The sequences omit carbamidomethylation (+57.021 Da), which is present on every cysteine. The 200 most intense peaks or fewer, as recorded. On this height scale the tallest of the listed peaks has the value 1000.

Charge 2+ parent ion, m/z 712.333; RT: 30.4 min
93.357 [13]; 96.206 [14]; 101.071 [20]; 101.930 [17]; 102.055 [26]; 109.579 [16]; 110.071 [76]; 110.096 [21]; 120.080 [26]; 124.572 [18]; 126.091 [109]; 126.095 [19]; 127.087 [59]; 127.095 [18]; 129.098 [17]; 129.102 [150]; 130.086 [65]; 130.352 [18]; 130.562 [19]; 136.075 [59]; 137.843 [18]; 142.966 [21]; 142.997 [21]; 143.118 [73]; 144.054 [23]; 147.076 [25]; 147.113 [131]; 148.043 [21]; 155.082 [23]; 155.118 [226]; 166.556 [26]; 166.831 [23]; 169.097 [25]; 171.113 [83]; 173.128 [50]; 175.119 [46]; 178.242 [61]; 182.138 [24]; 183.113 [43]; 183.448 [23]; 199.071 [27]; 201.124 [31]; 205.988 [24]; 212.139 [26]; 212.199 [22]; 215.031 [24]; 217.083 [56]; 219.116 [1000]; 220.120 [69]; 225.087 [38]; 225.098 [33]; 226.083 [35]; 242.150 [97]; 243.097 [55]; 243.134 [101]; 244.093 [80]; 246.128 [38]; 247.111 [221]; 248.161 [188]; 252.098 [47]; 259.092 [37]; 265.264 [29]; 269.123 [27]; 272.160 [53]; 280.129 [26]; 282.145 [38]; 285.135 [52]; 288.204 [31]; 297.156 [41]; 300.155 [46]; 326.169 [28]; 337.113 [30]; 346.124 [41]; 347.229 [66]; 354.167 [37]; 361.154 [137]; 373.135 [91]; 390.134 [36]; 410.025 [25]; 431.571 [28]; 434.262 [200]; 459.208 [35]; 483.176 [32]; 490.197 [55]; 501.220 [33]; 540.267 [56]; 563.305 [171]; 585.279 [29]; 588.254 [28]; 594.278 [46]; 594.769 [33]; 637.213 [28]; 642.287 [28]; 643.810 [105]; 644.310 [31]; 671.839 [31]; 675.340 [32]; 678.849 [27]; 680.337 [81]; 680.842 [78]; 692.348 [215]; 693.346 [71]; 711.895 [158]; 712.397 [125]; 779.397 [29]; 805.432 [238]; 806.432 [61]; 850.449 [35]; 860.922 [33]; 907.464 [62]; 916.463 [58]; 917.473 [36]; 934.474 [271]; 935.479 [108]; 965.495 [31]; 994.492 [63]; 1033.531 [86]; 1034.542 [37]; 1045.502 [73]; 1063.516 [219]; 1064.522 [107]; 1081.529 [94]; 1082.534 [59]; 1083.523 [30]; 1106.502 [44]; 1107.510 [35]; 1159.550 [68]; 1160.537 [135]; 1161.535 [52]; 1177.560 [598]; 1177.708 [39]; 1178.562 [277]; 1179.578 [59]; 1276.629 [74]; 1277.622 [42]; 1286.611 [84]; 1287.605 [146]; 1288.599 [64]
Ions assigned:
ion	m/z
y_1 +K	147.113
y_2 +T	248.161
y_3 +V	347.229
y_4 +S	434.262
y_5 +E	563.305
y_6 +E	692.348
y_7 +L	805.432
y_8 +E	934.474
y_9 +E	1063.516
y_10 +N	1177.560
y_11 +V	1276.629
b_2 +M(ox)V	247.111
b_3 +N	361.154
b_4 +E	490.197
y_1-H2O	129.102
y_1-NH3	130.086
y_8-H2O	916.463
y_9-H2O	1045.502
y_10-H2O	1159.550
y_10-NH3	1160.537
b_2-CH4SO	183.113
b_3-CH4SO	297.156
a_2	219.116
p-CH4SO++	680.337
VT-CO internal	173.128
ES-H2O internal	199.071
VT internal	201.124
ES internal	217.083
NE-H2O internal	226.083
EL internal	243.134
NE internal	244.093
EE internal	259.092
EES internal	346.124
NEE internal	373.135
LEES internal	459.208
EELE internal	501.220
immonium E	102.055
a_2 iso1	220.120
p-CH4SO++ iso1	680.842
y_6 iso1	693.346
y_7 iso1	806.432
y_8-H2O iso1	917.473
y_8 iso1	935.479
y_9 iso1	1064.522
y_10-NH3 iso1	1161.535
y_10 iso1	1178.562
y_11 iso1	1277.622
Proposed sequence: M(ox)VNEELEESVTK
Match probability: 99%
PTMs: oxidation on M1; Matched intensity: 60%; Backbone bonds with an ion: 11 of 11; Order not fixed by the main ion series: none

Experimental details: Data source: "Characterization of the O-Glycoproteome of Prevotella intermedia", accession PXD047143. Sample organism: Prevotella intermedia ATCC 25611 = DSM 20706. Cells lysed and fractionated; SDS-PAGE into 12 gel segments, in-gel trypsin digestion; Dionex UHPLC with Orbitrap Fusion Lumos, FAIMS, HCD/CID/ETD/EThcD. Recorded for this sample: strain: ATCC 25611. Peptides were produced with trypsin as the protease. The instrument in this experiment was Orbitrap Fusion Lumos; ions were fragmented by HCD.